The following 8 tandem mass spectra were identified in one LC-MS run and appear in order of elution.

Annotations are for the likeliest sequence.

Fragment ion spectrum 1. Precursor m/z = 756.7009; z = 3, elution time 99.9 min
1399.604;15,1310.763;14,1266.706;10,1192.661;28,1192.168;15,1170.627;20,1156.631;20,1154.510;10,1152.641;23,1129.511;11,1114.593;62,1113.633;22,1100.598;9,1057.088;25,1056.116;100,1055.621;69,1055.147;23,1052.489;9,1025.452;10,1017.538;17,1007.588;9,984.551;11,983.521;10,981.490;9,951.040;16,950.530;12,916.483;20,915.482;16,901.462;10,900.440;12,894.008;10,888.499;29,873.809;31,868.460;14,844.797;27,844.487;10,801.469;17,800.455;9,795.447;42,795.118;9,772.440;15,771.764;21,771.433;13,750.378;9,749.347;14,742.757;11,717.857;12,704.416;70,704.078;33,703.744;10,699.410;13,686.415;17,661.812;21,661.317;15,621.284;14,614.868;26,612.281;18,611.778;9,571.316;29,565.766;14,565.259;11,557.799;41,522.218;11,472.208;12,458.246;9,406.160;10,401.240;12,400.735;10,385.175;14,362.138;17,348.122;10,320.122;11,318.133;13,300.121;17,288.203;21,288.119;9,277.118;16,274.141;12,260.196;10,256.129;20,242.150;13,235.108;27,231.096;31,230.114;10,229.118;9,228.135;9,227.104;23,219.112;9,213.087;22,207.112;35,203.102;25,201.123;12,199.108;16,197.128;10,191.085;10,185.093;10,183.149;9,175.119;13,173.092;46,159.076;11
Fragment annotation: 260.196 y2 +LK, 686.415 y6, 888.499 y8 +MA, 1017.538 y9 +E, 1114.593 y10 +P, 557.799 y10++, 159.076 b2 +TG, 288.119 b3 +E, 522.218 b5 +AY, 621.284 b6 +V, 749.347 b7 +Q, 1025.452 b9 +FE, 1154.510 b10 +E
Best match: TGEAYVQFEEPEMANQALLK (0.90)
Neutral mass: 2267.081 Da
Another precursor seems to contribute: TATESFASDPILYRPVAVALDTKGPEIR (4+), giving 173.092 b2, 175.119 y1, 274.141 b3, 288.203 y2, 571.316 y5, 699.410 y6, 915.482 y8

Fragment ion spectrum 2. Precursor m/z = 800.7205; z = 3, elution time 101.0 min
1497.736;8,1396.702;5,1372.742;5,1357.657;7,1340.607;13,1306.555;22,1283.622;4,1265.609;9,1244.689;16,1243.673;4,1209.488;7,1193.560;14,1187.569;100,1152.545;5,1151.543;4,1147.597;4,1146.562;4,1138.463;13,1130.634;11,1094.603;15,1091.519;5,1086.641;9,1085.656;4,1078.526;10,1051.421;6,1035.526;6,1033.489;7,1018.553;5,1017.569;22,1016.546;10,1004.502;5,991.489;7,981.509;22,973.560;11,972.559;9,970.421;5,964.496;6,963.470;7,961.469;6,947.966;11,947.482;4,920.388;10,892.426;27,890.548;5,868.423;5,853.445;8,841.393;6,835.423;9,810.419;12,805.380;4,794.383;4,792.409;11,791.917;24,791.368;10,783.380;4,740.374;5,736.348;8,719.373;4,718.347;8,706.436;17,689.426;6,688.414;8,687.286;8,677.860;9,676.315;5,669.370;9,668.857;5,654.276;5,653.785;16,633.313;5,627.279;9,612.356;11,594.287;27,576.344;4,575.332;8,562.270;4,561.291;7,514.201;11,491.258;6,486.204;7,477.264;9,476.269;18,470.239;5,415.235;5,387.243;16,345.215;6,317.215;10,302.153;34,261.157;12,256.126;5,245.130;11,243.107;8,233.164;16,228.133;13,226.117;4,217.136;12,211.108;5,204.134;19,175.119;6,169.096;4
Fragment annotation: 175.119 y1 +R, 561.291 y5, 676.315 y6 +D, 791.368 y7 +D, 920.388 y8 +E, 1051.421 y9 +M, 1138.463 y10 +S, 1209.488 y11 +A, 1306.555 y12 +P, 653.785 y12++, 740.374 b6, 853.445 b7 +I, 981.509 b8 +Q, 491.258 b8++, 1094.603 b9 +L, 964.496 b8-NH3, 1244.689 b11-H2O
Best match: ILNHFDIQLPASMEDDGLSER (0.98)
Neutral mass: 2399.140 Da
Another precursor seems to contribute: IMGIPEDEQMGLLR (2+), giving 245.130 b2, 302.153 b3, 415.235 b4, 961.469 y8, 1187.569 y10

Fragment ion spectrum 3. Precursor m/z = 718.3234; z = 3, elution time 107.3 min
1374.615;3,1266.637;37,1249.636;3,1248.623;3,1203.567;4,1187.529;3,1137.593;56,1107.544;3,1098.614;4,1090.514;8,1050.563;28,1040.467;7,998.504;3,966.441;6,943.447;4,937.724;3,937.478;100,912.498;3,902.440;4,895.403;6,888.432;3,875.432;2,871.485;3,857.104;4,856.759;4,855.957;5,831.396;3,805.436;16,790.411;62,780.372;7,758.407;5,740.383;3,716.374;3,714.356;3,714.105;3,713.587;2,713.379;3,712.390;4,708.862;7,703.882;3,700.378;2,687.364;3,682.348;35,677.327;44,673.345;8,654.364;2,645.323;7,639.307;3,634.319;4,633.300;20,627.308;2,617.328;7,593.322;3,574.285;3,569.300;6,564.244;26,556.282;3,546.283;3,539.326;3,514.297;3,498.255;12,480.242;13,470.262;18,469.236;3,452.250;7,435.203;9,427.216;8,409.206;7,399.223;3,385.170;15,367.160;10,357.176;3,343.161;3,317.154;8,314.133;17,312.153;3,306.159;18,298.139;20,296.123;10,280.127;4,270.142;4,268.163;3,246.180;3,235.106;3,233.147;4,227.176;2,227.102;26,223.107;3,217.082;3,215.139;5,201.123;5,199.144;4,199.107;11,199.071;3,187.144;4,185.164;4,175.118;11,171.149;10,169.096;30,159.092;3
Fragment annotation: 175.118 y1 +R, 633.300 y5, 317.154 y5++, 780.372 y6 +F, 895.403 y7 +D, 966.441 y8 +A, 639.307 b5, 1040.467 b9, 1187.529 b10 +F, 569.300 y5-CH4SO, 716.374 y6-CH4SO, 831.396 y7-CH4SO, 902.440 y8-CH4SO, 227.102 b2-NH3
Best match: KDFTFTQDGFADFPDM[+15.9949]VR (0.90)
Neutral mass: 2151.948 Da

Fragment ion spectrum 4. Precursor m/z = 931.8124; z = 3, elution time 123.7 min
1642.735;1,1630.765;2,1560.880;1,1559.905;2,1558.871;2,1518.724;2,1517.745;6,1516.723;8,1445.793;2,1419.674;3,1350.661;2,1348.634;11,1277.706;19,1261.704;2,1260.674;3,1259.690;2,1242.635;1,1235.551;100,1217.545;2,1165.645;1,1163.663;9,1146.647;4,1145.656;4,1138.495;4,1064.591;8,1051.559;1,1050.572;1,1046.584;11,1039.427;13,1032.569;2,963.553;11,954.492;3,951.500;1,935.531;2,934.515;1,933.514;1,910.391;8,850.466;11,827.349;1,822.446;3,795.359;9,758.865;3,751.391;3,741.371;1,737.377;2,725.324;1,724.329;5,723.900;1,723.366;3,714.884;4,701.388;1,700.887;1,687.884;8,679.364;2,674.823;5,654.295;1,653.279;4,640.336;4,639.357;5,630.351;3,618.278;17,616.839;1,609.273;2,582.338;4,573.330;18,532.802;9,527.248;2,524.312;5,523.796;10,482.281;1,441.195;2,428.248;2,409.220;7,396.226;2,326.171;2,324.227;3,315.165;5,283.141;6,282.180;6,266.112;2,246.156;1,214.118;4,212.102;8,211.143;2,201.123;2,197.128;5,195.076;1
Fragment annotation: 246.156 y2 +AR, 409.220 y3 +Y, 653.279 y5 +ED, 724.329 y6 +A, 795.359 y7 +A, 910.391 y8 +D, 1039.427 y9 +E, 1138.495 y10 +V, 1235.551 y11 +P, 618.278 y11++, 1348.634 y12 +L, 674.823 y12++, 1419.674 y13 +A, 1516.723 y14 +P, 758.865 y14++, 1630.765 y15 +N, 211.143 b2 +LP, 324.227 b3 +I, 751.391 b7, 850.466 b8 +V, 963.553 b9 +L, 1064.591 b10 +T, 1163.663 b11 +V, 1277.706 b12 +N, 1445.793 b14 +PA, 1558.871 b15 +L, 1217.545 y11-H2O, 609.273 y11-H2O++, 1046.584 b10-H2O, 1145.656 b11-H2O, 1146.647 b11-NH3, 1259.690 b12-H2O, 1260.674 b12-NH3, 197.128 int. PV, 201.123 int. TV, 212.102 int. NP, 214.118 int. VN, 282.180 int. PAL, 283.141 int. NPA, 315.165 int. SQV, 326.171 int. IPD, 396.226 int. NPAL, 428.248 int. SQVL, 441.195 int. PVED, 527.248 int. PDSQV
Best match: LPIPDSQVLTVNPALPVEDAAEDYAR (0.98)
Neutral mass: 2792.415 Da

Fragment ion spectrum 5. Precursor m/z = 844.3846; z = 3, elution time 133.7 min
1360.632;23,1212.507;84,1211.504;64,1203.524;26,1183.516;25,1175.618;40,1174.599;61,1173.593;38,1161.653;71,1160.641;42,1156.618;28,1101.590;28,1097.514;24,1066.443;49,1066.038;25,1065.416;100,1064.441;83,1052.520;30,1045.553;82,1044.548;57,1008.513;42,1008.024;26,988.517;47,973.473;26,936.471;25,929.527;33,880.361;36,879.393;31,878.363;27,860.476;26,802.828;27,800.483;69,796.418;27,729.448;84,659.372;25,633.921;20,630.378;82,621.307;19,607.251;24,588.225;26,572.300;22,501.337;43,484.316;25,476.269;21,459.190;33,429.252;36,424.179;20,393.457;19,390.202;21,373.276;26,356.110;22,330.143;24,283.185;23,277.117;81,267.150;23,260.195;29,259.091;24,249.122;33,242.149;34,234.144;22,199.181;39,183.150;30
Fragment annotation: 260.195 y2 +LK, 373.276 y3 +I, 501.337 y4 +Q, 630.378 y5 +E, 729.448 y6 +V, 800.483 y7 +A, 929.527 y8 +E, 1044.548 y9 +D, 1173.593 y10 +E, 878.363 b7, 1211.504 b10 +ADF, 484.316 y4-NH3, 1212.507 b10 isotope
Best match: FDSDHYLADFFEDEAVEQILK (0.99)
Source protein: Protein SHQ1 homolog (Shq1, G3GS48)
Neutral mass: 2530.132 Da

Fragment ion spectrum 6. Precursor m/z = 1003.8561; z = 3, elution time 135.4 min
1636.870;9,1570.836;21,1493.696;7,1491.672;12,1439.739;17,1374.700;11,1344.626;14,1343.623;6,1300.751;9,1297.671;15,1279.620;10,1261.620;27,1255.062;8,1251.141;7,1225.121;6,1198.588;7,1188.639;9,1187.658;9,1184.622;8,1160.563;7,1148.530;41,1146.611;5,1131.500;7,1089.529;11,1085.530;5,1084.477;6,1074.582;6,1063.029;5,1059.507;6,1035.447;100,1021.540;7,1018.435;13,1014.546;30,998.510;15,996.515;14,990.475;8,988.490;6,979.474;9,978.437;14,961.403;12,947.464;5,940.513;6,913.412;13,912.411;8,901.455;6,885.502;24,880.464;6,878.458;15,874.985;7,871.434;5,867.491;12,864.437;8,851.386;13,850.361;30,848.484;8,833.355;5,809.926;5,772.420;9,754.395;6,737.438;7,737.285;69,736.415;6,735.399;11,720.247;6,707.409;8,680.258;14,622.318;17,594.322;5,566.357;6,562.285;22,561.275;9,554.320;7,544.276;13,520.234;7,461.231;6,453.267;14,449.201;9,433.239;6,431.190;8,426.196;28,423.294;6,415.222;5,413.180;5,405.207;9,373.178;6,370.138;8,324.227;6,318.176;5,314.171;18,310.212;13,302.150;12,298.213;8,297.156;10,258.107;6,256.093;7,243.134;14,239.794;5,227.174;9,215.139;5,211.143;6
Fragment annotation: 318.176 y3 +NGK, 405.207 y4 +S, 520.234 y5 +D, 680.258 y6 +C[+57.0215], 737.285 y7 +G, 850.361 y8 +I, 978.437 y9 +Q, 1035.447 y10 +G, 1148.530 y11 +L, 1261.620 y12 +L, 1374.700 y13 +I, 1570.836 y15 +PV, 998.510 y19++, 1063.029 y20++ +E, 243.134 b2 +IE, 314.171 b3 +A, 461.231 b4 +F, 562.285 b5 +T, 772.420 b7 +PL, 885.502 b8 +L, 1014.546 b9 +E, 1439.739 b13, 961.403 y9-NH3, 1018.435 y10-NH3, 1131.500 y11-NH3, 544.276 b5-H2O, 867.491 b8-H2O, 215.139 a2, 433.239 a4, 211.143 int. PL, 227.174 int. LL, 258.107 int. QE, 297.156 int. PAQ, 310.212 int. PVI, 324.227 int. PLL, 423.294 int. PVIL, 426.196 int. EPAQ, 449.201 int. EAFT, 453.267 int. PLLE, 622.318 int. PAQEPV
Best match: IEAFTPLLEPAQEPVILLGQIGC[+57.0215]DSNGK (0.99)
Source protein: DNA polymerase alpha subunit B (Pola2, G3IIW2)
Neutral mass: 3008.546 Da

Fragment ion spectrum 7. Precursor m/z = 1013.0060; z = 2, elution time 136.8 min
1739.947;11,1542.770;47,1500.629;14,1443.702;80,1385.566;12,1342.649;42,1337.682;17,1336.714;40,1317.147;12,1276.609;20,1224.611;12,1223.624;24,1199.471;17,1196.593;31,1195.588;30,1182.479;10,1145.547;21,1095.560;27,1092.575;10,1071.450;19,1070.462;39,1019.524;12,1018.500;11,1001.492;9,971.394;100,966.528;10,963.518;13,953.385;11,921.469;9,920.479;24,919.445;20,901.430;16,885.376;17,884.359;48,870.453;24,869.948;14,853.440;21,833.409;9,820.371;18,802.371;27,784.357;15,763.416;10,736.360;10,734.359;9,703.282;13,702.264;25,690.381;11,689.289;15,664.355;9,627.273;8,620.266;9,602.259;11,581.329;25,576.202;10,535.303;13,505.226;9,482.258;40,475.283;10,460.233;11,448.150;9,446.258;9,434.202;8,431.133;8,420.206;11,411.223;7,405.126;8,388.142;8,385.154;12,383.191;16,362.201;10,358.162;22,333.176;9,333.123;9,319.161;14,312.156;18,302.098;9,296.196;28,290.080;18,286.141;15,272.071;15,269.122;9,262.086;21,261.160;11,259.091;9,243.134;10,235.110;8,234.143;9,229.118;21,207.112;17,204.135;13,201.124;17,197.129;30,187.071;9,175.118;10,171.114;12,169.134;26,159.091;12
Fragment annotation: 234.143 y2 +SK, 362.201 y3 +Q, 475.283 y4 +I, 690.381 y6 +SQ, 853.440 y7 +Y, 966.528 y8 +I, 1095.560 y9 +E, 1223.624 y10 +Q, 1336.714 y11 +I, 262.086 b2 +NM[+15.9949], 333.123 b3 +A, 448.150 b4 +D, 576.202 b5 +Q, 689.289 b6 +I, 802.371 b7 +I, 269.122 b3-CH4SO, 784.357 b7-H2O
Best match: NM[+15.9949]ADQIIQEIYSQIQSK (0.90)
Source protein: Transketolase (Tkt, G3GUU5)
Neutral mass: 2023.997 Da

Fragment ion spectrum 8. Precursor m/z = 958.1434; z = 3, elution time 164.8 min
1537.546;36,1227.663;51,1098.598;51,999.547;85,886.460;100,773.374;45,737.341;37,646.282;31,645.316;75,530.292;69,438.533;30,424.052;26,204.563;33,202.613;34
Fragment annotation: 530.292 y5, 645.316 y6 +D, 773.374 y7 +Q, 886.460 y8 +I, 999.547 y9 +I, 1098.598 y10 +V, 1227.663 y11 +E, 737.341 b6-H2O
Best match: TTYFEIFTAGAGTGEVEVIIQDPTGQK (0.90)
Neutral mass: 2871.408 Da

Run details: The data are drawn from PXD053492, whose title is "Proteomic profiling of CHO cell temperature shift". Species: Cricetulus griseus. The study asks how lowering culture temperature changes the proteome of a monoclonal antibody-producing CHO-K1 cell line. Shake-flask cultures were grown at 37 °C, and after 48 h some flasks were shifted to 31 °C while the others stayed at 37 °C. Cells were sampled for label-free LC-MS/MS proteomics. The sample: strain: CHO-K1 (monoclonal antibody producing); material: cells; medium: SFM-II; treatment: temperature shift to 31 °C. Cleavage enzyme: trypsin. Mass spectrometer Orbitrap Eclipse, fragmentation HCD.